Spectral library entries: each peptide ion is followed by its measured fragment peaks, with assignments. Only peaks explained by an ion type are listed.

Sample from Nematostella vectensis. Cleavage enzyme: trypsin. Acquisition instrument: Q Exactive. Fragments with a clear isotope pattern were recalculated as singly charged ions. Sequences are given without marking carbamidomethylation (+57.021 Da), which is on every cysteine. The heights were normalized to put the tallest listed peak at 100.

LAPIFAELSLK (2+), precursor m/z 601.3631
84.081 11 imm(K-NH3)
86.097 100 imm(L/I)
120.081 20 imm(F)
129.102 13 y1-H2O
147.113 7 y1
157.134 44 a2
183.149 61 internal PI-CO
185.129 11 b2
201.123 17 internal LS
211.144 25 internal PI
260.197 4 y2
358.211 4 internal PIF
460.314 4 y4
589.353 4 y5
660.393 13 y6
807.461 63 y7
920.547 14 y8
1017.598 52 y9
Reliability: firm, 99%

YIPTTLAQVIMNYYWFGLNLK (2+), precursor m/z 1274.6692
199.107 7 internal PT
249.160 15 a2
282.144 37 internal PTT-H2O
300.155 14 internal PTT
374.240 17 y3
413.238 22 internal IPTT
484.277 19 internal PTTLA
544.348 37 y5
558.295 7 b5-H2O
576.305 15 b5
612.335 33 internal PTTLAQ
691.414 37 y6
877.494 42 y7
987.546 13 b9
1040.556 27 y8
1203.621 22 y9
1317.662 43 y10
1448.700 69 y11
1561.785 100 y12
1660.850 49 y13
1788.898 9 y14
1859.936 11 y15
Reliability: firm, 99%